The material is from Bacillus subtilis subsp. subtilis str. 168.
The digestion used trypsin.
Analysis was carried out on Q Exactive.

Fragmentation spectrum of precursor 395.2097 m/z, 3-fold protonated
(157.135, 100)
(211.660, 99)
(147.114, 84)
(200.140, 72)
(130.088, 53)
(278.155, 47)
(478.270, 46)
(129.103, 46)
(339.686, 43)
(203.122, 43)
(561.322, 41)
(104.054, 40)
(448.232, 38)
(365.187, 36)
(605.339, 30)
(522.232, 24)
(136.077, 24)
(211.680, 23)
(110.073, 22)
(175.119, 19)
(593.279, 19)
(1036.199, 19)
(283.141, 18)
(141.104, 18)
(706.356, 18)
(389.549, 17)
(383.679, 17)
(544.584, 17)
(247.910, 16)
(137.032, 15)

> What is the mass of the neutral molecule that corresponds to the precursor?
1182.607 Da, obtained as 3 × (m/z − 1.00728).

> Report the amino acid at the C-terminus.
K, lysine.

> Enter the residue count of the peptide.
Peptide length = 10 residues.

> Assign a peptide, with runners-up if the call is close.
SYRDALLSMK, 99%

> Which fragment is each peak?
- imm(M), 104.054
- y1-H2O, 129.103
- y1-NH3, 130.088
- imm(Y), 136.077
- y1, 147.114
- y2, 278.155
- y3, 365.187
- y4, 478.270
- b4, 522.232
- b6, 706.356

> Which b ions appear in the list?
b4 and b6.